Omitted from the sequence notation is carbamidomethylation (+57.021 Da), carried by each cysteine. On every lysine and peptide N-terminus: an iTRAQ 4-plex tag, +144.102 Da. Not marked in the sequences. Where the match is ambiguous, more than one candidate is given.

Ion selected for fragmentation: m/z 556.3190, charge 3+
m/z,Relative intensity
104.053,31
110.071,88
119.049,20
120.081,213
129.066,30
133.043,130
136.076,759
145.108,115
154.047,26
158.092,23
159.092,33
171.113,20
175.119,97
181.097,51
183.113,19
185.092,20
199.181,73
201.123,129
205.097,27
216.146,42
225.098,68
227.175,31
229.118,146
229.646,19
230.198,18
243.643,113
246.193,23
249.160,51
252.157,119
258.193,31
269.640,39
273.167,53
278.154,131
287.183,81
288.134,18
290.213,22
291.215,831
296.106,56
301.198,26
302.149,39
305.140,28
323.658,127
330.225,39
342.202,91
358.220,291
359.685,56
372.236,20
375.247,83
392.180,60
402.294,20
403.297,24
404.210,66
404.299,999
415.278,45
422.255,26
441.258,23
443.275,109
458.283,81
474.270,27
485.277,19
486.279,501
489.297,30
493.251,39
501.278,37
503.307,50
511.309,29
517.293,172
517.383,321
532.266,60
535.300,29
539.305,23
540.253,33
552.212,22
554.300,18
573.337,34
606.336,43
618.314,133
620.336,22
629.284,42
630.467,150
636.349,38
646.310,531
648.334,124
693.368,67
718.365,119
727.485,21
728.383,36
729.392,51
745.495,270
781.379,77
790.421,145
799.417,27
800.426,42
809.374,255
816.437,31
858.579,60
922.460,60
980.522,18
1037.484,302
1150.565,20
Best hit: AAAQCYIDLIIK (0.99)
Precursor mass error: -0.9 ppm | Matched intensity: 65% | Organism: Mus musculus | Measured neutral mass: 1665.935 Da
Explained peaks: 291.22 [y1] | 404.30 [y2] | 517.38 [y3] | 630.47 [y4] | 745.50 [y5] | 858.58 [y6] | 216.15 [b1] | 287.18 [b2] | 358.22 [b3] | 486.28 [b4] | 646.31 [b5] | 809.37 [b6] | 922.46 [b7] | 1037.48 [b8] | 1150.57 [b9] | 727.49 [y5-H2O] | 629.28 [b5-NH3] | 330.23 [a3] | 458.28 [a4] | 618.31 [a5] | 781.38 [a6] | 199.18 [int(LI-CO)] | 201.12 [int(ID-CO)] | 227.18 [int(LI)] | 229.12 [int(ID)] | 342.20 [int(IDL)] | 392.18 [int(YID)] | 552.21 [int(CYID)] | 133.04 [imm. C(cam)] | 136.08 [imm. Y] | 145.11 [cleaved tag]

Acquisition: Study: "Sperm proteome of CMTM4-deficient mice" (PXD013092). Sample: Mus musculus. Conditions of this sample: material: sperm; itraq mix: Cmtm4 knockout and wild type. Peptides were generated by digestion with trypsin. The mass spectrometer used for acquisition was Q Exactive.